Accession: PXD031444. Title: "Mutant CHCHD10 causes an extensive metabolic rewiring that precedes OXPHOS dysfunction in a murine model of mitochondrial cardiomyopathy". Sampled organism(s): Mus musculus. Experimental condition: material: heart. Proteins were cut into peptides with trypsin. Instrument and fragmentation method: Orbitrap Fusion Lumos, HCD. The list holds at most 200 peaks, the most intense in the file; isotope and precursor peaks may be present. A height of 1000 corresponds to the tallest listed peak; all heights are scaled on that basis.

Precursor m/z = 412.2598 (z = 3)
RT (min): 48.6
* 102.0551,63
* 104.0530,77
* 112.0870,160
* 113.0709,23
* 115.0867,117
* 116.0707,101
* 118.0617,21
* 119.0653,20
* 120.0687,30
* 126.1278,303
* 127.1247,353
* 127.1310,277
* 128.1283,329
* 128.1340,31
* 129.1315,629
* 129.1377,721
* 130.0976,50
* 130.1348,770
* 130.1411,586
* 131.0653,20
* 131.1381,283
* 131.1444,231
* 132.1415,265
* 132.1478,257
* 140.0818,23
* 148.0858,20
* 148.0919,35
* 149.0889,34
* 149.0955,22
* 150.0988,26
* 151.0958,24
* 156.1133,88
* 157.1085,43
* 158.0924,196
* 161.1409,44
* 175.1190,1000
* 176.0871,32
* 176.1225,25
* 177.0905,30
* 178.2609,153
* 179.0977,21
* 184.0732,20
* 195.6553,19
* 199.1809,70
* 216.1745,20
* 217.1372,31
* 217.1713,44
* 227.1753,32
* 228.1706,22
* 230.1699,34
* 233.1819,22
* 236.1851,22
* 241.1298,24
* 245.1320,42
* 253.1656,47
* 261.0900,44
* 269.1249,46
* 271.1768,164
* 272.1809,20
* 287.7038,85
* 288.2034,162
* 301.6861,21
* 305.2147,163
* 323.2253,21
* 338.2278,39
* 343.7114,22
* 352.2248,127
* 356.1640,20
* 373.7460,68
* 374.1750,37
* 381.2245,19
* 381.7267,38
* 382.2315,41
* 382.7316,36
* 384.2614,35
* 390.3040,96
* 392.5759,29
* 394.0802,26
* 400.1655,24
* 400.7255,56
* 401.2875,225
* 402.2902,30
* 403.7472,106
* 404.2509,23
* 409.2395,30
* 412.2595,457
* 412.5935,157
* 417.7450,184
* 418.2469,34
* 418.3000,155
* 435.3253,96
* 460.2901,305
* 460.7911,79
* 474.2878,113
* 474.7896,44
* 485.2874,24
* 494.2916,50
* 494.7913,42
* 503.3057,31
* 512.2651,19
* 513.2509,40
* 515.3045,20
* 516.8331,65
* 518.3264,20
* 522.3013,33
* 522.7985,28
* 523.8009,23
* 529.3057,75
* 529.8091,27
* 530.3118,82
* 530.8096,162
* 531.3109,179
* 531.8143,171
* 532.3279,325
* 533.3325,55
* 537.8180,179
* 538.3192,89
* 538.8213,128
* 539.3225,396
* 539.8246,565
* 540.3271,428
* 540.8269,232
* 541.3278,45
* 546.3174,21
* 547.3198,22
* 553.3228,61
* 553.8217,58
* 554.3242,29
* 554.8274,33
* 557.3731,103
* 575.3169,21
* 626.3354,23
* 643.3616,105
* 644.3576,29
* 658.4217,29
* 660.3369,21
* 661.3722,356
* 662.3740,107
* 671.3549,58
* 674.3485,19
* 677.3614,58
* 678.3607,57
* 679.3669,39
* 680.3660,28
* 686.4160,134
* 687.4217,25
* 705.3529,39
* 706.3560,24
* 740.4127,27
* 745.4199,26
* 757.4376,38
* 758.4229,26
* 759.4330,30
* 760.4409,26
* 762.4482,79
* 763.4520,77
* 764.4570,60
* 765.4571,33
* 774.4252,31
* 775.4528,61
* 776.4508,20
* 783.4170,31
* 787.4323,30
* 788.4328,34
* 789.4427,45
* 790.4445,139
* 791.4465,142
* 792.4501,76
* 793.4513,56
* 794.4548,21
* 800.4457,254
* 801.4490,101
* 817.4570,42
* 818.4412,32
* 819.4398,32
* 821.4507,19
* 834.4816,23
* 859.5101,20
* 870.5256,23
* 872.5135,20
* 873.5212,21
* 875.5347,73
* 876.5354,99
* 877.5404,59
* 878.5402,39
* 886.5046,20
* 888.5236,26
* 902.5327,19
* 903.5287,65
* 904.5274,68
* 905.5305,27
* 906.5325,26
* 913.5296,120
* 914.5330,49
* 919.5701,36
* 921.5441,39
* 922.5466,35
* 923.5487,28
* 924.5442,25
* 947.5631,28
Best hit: [+304.2071]-LREMLIR
Conf.: 99%
Modifications: a TMTpro tag on the N-terminus
Chemical formula: C48[13C]7H100N14[15N]2O13S
Mass error: +1.9 ppm
Share of listed intensity explained: 57%
Bonds covered: 6 of 6
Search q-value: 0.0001
Neutral mass: 1233.758 Da
Order not shown by the fragments: none
Assignments: 102.0551 [Imm-E]; 104.0530 [Imm-M]; 112.0870 [Imm-R-NH3]; 126.1278 [tag reporter]; 127.1247 [tag reporter]; 127.1310 [tag reporter]; 128.1283 [tag reporter]; 128.1340 [tag reporter]; 129.1315 [tag reporter]; 129.1377 [tag reporter]; 130.1348 [tag reporter]; 130.1411 [tag reporter]; 131.1381 [tag reporter]; 131.1444 [tag reporter]; 132.1415 [tag reporter]; 132.1478 [tag reporter]; 157.1085 [y1-H2O]; 158.0924 [y1-NH3]; 175.1190 [y1]; 176.1225 [y1 M+1]; 199.1809 [int. LI-CO]; 217.1372 [int. ML-CO]; 227.1753 [int. LI]; 245.1320 [int. ML]; 261.0900 [int. EM]; 271.1768 [y2-NH3]; 272.1809 [y2-NH3 M+1]; 287.7038 [b2++]; 288.2034 [y2]; 305.2147 [intact tag]; 343.7114 [b3-NH3++]; 352.2248 [b3++]; 356.1640 [int. EML-H2O]; 374.1750 [int. EML]; 384.2614 [y3-NH3]; 390.3040 [a1]; 400.7255 [y6-NH3++]; 401.2875 [y3]; 402.2902 [y3 M+1]; 409.2395 [y6++]; 412.2595 [precursor+++]; 412.5935 [precursor+++ M+1]; 417.7450 [b4++]; 418.2469 [b4++ M+1]; 418.3000 [b1]; 474.2878 [b5++]; 474.7896 [b5++ M+1]; 515.3045 [y4-NH3]; 532.3279 [y4]; 533.3325 [y4 M+1]; 557.3731 [b2-NH3]; 643.3616 [y5-H2O]; 661.3722 [y5]; 662.3740 [y5 M+1]; 686.4160 [b3-NH3]; 687.4217 [b3-NH3 M+1]; 800.4457 [y6-NH3]; 801.4490 [y6-NH3 M+1]; 834.4816 [b4]; 919.5701 [a5]; 947.5631 [b5]